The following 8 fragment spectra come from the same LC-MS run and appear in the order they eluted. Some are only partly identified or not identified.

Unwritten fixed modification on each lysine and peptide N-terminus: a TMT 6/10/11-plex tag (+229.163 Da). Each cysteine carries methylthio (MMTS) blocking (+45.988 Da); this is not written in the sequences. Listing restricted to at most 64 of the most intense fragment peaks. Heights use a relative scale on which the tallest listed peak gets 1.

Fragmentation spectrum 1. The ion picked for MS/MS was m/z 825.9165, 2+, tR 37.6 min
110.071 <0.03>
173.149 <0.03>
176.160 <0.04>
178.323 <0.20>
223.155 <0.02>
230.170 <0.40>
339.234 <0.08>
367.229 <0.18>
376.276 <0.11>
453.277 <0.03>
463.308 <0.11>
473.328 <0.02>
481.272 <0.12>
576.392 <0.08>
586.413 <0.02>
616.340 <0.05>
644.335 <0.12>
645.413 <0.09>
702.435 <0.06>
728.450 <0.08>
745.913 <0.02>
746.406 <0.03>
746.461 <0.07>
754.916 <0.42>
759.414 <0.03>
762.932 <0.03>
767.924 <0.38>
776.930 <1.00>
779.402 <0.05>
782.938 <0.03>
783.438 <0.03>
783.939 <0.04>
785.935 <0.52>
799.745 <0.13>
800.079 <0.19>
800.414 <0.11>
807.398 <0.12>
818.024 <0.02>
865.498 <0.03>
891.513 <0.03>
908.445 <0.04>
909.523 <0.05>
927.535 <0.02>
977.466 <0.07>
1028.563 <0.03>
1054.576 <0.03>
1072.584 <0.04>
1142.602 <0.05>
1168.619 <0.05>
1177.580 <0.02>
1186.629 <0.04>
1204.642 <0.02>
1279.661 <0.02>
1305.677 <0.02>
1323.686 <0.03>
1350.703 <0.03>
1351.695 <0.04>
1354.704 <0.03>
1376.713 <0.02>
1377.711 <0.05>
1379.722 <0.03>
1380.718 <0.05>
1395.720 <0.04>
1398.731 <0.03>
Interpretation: HNYYTS[+79.9663]ISK (confidence 99%)
Mass error: -2.2 ppm; Order not shown by the fragments: none
Assigned peaks:
immonium H	110.071
tag ion	230.170
a1	339.234
b1	367.229
y1	376.276
a2	453.277
y2	463.308
b2	481.272
y3	576.392
a3	616.340
b3	644.335
y4-H3PO4	645.413
y5-H3PO4	746.461
p-H3PO4++	776.930
a4	779.402
b4	807.398
b5	908.445
y6-H3PO4	909.523
b6-H3PO4	977.466
y7-H3PO4	1072.584
b8-H3PO4	1177.580
y8-H3PO4	1186.629

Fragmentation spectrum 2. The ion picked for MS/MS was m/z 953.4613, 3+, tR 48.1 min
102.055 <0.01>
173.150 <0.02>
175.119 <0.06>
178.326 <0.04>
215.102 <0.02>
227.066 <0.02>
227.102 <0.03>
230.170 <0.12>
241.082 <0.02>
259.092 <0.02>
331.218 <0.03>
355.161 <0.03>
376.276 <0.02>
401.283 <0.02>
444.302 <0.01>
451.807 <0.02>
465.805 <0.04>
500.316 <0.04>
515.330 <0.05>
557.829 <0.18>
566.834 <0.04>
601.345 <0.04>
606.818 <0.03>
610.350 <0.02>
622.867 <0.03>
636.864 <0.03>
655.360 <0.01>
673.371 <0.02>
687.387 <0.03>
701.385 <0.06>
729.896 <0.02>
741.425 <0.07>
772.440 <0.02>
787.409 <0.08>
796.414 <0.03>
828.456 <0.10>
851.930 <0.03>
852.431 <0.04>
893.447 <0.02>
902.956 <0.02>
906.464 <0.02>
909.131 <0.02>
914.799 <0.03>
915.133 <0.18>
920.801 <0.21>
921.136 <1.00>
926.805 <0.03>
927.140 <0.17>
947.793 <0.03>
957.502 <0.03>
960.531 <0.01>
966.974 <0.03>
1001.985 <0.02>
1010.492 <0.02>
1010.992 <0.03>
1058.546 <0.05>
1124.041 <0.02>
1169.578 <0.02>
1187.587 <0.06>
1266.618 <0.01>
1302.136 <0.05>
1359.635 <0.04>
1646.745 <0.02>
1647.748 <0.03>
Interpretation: TLKES[+79.9663]DSAEGDETESPEQLVR (confidence 99%)
Mass error: -0.5 ppm; Order not shown by the fragments: S5-D6, S7-E9, G10-D11, P16-E17, Q18-V20
Assigned peaks:
immonium E	102.055
y1	175.119
tag ion	230.170
b1	331.218
int. PEQ	355.161
b3++	401.283
b2	444.302
b4++	465.805
b5-H3PO4++	500.316
y4	515.330
b6-H3PO4++	557.829
b7-H3PO4++	601.345
b6++	606.818
b8-H3PO4++	636.864
b9-H3PO4++	701.385
b10-H3PO4++	729.896
y6	741.425
b11-H3PO4++	787.409
y7	828.456
b12-H3PO4++	851.930
b12-H3PO4++ 13C	852.431
p-H3PO4+++	920.801
p-NH3+++	947.793
y8	957.502
b14-H3PO4++	966.974
b15-H3PO4++	1010.492
b15-H3PO4++ 13C	1010.992
y9	1058.546
y10-H2O	1169.578
y10	1187.587
y12	1359.635
y15	1646.745
y15 13C	1647.748

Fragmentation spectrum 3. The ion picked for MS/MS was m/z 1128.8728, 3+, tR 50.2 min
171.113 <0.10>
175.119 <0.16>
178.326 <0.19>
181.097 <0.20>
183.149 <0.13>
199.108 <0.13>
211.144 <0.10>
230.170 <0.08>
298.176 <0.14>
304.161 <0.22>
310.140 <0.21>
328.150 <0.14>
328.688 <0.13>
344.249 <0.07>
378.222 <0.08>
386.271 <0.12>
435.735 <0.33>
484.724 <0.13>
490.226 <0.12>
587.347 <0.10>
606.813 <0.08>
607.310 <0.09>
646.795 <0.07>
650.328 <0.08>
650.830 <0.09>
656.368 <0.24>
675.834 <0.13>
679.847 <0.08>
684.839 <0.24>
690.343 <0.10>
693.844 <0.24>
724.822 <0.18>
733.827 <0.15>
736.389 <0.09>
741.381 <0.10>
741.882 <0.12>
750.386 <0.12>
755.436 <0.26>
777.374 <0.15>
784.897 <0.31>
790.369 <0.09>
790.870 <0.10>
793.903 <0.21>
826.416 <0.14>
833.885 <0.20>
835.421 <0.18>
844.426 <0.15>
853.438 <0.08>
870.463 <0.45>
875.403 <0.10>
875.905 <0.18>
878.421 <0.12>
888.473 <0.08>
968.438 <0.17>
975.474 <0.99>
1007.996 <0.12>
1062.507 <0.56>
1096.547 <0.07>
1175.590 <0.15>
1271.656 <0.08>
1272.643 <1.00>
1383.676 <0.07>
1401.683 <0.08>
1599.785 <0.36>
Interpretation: RSNS[+79.9663]VDTGPSSSLSTPTEPLSPTSSLGEER (confidence 95%)
Mass error: +1.0 ppm; Order not shown by the fragments: S2-N3, S4-D6, T7-T15, P16-T17, S25-L26, G27-E28
Assigned peaks:
int. LG	171.113
y1	175.119
int. TP-H2O	181.097
int. PL-CO	183.149
int. TP	199.108
int. PL	211.144
tag ion	230.170
int. PLS	298.176
y2	304.161
int. PTE-H2O	310.140
int. PTE	328.150
b4-H3PO4++	328.688
b5-H3PO4++	378.222
b1	386.271
b6-H3PO4++	435.735
b6++	484.724
y4	490.226
b3	587.347
b10-H3PO4++	606.813
b10-H3PO4++ 13C	607.310
b10-H2O++	646.795
b11-H3PO4++	650.328
b11-H3PO4++ 13C	650.830
b4-H3PO4	656.368
y6	690.343
b12-H3PO4++	693.844
b12-H2O++	733.827
b13-H3PO4++	750.386
b5-H3PO4	755.436
y7	777.374
b13-H2O++	790.369
b13-H2O++ 13C	790.870
b14-H3PO4++	793.903
b14-H2O++	833.885
b15-H3PO4++	844.426
b6-H3PO4	870.463
y8	878.421
b6	968.438
y9	975.474
b18-H3PO4++	1007.996
y10	1062.507
y11	1175.590
y12	1272.643
y13-H2O	1383.676
y13	1401.683
y15	1599.785

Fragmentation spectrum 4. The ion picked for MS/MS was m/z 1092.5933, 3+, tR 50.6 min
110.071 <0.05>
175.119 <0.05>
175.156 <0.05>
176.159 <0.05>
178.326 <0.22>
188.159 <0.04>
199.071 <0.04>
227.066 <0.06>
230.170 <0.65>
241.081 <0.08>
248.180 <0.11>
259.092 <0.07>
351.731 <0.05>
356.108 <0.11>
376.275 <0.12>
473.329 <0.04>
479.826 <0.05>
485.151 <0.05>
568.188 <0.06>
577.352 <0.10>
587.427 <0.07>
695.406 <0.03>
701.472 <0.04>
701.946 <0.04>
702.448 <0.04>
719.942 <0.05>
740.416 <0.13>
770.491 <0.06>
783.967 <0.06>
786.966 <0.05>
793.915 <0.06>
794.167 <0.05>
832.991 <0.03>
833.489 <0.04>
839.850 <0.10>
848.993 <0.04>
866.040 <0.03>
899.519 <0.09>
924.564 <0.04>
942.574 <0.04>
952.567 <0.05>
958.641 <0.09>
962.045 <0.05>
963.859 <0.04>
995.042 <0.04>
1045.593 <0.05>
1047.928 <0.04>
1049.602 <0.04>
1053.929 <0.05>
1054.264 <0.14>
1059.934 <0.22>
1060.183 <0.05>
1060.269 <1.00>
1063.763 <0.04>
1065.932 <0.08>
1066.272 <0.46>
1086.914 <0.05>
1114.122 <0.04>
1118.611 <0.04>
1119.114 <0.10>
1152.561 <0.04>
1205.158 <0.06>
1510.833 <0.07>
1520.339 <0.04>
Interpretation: KNSAT[+79.9663]PSELNEKQELVYSNK (confidence 45%) / KNS[+79.9663]ATPSELNEKQELVYSNK (confidence 40%)
The peaks do not settle the modification site.
Assigned peaks for the leading candidate:
tag ion	230.170
y1	376.275
y3	577.352
b1	587.427
b2	701.472
y4	740.416
b3-H2O	770.491
y9++	783.967
b5-H3PO4	942.574
y6	952.567
y12++	962.045
p-H3PO4+++	1059.934
p-NH3+++	1086.914
y15++	1118.611
y15++ 13C	1119.114

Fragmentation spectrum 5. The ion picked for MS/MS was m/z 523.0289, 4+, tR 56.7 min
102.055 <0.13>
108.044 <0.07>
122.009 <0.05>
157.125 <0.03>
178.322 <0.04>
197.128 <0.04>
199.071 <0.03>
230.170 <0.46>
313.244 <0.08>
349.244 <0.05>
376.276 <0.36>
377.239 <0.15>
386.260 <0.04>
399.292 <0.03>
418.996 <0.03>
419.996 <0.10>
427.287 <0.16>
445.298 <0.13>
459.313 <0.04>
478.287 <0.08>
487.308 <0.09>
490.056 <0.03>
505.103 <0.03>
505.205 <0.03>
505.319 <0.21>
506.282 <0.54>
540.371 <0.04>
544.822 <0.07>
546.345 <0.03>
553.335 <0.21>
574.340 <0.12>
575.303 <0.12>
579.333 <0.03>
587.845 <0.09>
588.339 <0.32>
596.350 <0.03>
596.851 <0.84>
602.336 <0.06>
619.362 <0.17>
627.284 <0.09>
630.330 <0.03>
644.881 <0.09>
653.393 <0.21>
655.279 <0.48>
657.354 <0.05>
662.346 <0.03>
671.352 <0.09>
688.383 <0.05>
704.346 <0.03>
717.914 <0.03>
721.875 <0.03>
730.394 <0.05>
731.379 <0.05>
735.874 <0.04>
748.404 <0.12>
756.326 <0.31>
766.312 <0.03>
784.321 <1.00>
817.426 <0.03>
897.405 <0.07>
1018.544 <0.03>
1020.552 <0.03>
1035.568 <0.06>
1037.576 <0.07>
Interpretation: FECEISKENEK (confidence 99%)
Mass error: +1.2 ppm; Order not shown by the fragments: none
Assigned peaks:
immonium E	102.055
tag ion	230.170
a1	349.244
y1	376.276
b1	377.239
int. SK-H2O	427.287
int. SK	445.298
a2	478.287
y2-H2O	487.308
y2	505.319
b2	506.282
y5-NH3++	544.822
y5++	553.335
int. SKE	574.340
y6-H2O++	587.845
y6-NH3++	588.339
y6++	596.851
y3-NH3	602.336
y3	619.362
a3	627.284
y7-NH3++	644.881
y7++	653.393
b3	655.279
b7-H2O++	662.346
b7++	671.352
int. SKEN	688.383
y8++	717.914
y4-H2O	730.394
y4-NH3	731.379
b8++	735.874
y4	748.404
a4	756.326
b4-H2O	766.312
b4	784.321
b5	897.405

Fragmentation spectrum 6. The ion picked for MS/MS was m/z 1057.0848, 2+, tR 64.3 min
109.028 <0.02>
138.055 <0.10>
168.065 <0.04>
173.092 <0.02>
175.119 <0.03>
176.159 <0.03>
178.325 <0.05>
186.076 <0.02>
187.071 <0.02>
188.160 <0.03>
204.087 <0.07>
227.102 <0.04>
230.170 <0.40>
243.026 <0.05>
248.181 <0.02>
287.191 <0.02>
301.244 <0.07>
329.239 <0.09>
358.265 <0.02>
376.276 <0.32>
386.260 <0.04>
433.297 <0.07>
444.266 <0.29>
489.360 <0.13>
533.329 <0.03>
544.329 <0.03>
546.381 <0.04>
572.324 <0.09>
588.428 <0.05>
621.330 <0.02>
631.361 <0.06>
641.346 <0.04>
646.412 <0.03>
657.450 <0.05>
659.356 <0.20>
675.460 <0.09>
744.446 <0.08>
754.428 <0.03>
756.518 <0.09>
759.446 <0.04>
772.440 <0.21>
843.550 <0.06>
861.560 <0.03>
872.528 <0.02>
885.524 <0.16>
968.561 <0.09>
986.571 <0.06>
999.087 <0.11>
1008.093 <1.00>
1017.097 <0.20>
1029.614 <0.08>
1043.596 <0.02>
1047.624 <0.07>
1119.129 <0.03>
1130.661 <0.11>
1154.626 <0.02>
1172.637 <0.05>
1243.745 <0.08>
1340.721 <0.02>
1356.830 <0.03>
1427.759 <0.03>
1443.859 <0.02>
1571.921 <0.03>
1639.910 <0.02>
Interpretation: VDQSILTGES[+79.9663]VSVIK (confidence 70%) / VDQSILTGESVS[+79.9663]VIK (confidence 25%)
The peaks do not settle the modification site.
Assigned peaks for the leading candidate:
int. GE	187.071
tag ion	230.170
a1	301.244
b1	329.239
y1-H2O	358.265
y1	376.276
b2	444.266
y2	489.360
a3	544.329
b3	572.324
y3	588.428
a4	631.361
b4-H2O	641.346
y4-H2O	657.450
b4	659.356
y4	675.460
a5	744.446
b5-H2O	754.428
y5-H2O	756.518
b5	772.440
y6-H3PO4	843.550
b6	885.524
b7-H2O	968.561
b7	986.571
p-H3PO4++	1008.093
y8-H3PO4	1029.614
b8	1043.596
y9-H3PO4	1130.661
b9-H2O	1154.626
b9	1172.637
y10-H3PO4	1243.745
b11-H3PO4	1340.721
y11-H3PO4	1356.830
b12-H3PO4	1427.759
y12-H3PO4	1443.859
y13-H3PO4	1571.921
b14-H3PO4	1639.910

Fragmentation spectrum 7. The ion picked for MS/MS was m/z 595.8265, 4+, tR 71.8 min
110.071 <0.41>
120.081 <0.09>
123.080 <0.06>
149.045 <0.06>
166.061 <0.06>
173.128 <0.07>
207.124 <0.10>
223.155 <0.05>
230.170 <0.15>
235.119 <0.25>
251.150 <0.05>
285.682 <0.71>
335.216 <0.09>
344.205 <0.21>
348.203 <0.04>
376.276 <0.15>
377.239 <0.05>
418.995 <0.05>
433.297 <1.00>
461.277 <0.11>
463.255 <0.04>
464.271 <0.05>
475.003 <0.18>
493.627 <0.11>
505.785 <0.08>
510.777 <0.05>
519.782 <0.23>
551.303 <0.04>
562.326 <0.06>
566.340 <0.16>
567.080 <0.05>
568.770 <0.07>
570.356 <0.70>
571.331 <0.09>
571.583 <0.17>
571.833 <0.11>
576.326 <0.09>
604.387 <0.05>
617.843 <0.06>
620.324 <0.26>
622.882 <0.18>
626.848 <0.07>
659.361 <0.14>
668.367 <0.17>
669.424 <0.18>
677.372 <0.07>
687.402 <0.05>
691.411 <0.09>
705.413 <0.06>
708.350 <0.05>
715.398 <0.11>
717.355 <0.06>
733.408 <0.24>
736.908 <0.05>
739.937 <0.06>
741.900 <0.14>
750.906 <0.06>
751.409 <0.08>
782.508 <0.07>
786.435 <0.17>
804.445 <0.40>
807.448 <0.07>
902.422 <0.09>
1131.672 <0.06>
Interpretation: FSSS[+79.9663]IAPHITTFLVHGK (confidence 90%) / FSS[+79.9663]SIAPHITTFLVHGK (confidence 5%)
The peaks do not settle the modification site.
Mass error: +0.5 ppm; Order not shown by the fragments: S4-A6, T10-F12
Assigned peaks for the leading candidate:
immonium H	110.071
immonium F	120.081
int. PH-CO	207.124
int. HI-CO	223.155
tag ion	230.170
int. PH	235.119
int. HI	251.150
y3++	285.682
y4++	335.216
int. PHI	348.203
y1	376.276
b1	377.239
y2	433.297
y10+++	461.277
int. ITTF	463.255
b2	464.271
y11+++	493.627
b8-H3PO4++	519.782
b3	551.303
y8++	566.340
b8++	568.770
y3	570.356
p-H3PO4++++	571.331
p-H3PO4++++ 13C	571.583
p-H3PO4++++ 13C2	571.833
b9-H3PO4++	576.326
b4-H3PO4	620.324
y9++	622.882
b10-H3PO4++	626.848
y4	669.424
b11-H3PO4++	677.372
y10++	691.411
b11-H2O++	717.355
b5-H3PO4	733.408
y11++	739.937
b12-H3PO4++	750.906
b12-H3PO4++ 13C	751.409
y5	782.508
b6-H3PO4	804.445
b13-H3PO4++	807.448
b6	902.422
y8	1131.672

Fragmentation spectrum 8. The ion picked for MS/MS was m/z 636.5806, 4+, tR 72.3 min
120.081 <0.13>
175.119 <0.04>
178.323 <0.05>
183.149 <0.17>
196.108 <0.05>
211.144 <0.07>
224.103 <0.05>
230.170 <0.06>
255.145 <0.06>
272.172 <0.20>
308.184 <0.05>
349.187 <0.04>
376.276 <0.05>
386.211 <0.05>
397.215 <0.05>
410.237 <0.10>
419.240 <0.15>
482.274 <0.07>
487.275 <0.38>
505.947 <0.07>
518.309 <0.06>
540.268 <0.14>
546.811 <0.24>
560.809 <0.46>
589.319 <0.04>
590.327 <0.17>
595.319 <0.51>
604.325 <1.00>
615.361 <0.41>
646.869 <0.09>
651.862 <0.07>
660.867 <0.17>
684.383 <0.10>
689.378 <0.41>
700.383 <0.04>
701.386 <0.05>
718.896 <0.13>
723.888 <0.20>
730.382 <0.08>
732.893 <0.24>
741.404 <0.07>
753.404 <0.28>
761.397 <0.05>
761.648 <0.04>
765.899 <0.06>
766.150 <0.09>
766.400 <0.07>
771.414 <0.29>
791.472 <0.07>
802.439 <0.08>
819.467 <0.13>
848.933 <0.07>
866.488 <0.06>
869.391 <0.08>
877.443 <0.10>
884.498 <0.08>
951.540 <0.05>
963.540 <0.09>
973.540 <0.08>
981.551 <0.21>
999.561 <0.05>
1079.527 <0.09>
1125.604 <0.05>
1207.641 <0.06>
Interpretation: RTFGGAPGFSLGSPLSS[+79.9663]PVFPR (confidence 95%)
Mass error: -0.1 ppm; Order not shown by the fragments: R1-A6, P7-G8, P14-L15, S16-S17
Assigned peaks:
immonium F	120.081
y1	175.119
int. PL-CO	183.149
int. PL	211.144
tag ion	230.170
y2-NH3	255.145
y2	272.172
y5++	308.184
y7-H3PO4++	386.211
b6++	410.237
y3	419.240
b8++	487.275
y4	518.309
y9++	540.268
b9++	560.809
b10-H2O++	595.319
b10++	604.325
y5	615.361
b11-H2O++	651.862
b11++	660.867
y6-H3PO4	684.383
b12++	689.378
b13-H2O++	723.888
b13++	732.893
y7-H3PO4	771.414
a6	791.472
b6-NH3	802.439
b6	819.467
y7	869.391
y8-H3PO4	884.498
b8	973.540
y9-H3PO4	981.551
y9	1079.527
y11-H3PO4	1125.604
b10	1207.641

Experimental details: The sample comes from Mus musculus. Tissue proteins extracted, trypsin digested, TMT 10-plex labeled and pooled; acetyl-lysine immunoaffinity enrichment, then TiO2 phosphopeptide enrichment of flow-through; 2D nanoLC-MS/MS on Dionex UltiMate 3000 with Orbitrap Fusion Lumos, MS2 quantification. Conditions of this sample: strain: C57BL/6J; material: quadriceps muscle; extract: TiO2 phosphopeptide enrichment (acetyl-lysine flow-through); sex: male; mixed groups: young, aged, aged + Corylin, pooled reference. Digest: trypsin. The instrument was Orbitrap Fusion Lumos.